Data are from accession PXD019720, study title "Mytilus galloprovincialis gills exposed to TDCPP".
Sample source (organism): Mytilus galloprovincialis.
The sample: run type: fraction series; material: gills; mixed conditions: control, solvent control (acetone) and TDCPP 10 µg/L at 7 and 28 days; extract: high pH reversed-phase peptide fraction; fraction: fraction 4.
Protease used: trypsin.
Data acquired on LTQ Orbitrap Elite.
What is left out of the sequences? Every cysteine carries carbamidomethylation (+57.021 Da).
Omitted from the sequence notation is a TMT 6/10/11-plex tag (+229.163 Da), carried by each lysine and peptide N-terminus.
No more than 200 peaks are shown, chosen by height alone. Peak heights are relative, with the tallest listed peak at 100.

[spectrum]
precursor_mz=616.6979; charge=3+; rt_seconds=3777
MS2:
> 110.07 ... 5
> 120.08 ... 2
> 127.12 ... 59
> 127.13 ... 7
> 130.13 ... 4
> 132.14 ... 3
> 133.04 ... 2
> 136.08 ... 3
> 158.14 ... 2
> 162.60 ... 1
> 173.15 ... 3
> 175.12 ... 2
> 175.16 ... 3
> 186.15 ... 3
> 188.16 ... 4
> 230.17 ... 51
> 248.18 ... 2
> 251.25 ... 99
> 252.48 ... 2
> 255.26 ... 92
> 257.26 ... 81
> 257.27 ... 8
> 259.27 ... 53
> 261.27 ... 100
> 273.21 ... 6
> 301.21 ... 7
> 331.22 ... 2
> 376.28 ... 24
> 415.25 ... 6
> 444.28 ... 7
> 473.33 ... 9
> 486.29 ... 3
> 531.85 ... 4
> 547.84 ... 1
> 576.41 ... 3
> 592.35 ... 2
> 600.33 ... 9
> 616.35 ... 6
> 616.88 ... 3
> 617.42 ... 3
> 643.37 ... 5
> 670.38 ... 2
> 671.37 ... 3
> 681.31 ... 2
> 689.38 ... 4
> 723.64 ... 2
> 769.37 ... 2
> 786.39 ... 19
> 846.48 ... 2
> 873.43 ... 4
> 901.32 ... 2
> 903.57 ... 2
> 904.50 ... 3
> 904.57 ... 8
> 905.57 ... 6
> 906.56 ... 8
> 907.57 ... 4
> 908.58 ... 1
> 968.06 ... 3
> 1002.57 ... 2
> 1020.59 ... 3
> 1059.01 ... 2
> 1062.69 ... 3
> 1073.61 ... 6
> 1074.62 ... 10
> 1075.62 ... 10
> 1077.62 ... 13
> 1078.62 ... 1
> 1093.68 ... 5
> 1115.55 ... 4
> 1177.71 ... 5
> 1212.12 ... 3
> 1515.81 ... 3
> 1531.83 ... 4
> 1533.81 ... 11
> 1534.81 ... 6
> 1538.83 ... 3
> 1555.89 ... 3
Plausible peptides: {"ANANAN(deam)SLEKK": "90%"}
Modifications: deamidation on N6 | Formula: C71[13C]12H141N18[15N]3O25 | Monoisotopic mass: 1847.0721 Da | Precursor mass error: -0.1 ppm | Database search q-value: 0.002 | Order not fixed by the main ion series: L8-E9
Interpreted peaks: 127.12 = reporter, 127.13 = reporter, 130.13 = reporter, 230.17 = cleaved tag, 273.21 = a1, 301.21 = b1, 376.28 = y1, 415.25 = b2, 486.29 = b3, 531.85 = y5++, 600.33 = b4, 643.37 = a5, 671.37 = b5, 769.37 = b6-NH3, 786.39 = b6, 873.43 = b7, 1062.69 = y5, 1115.55 = b9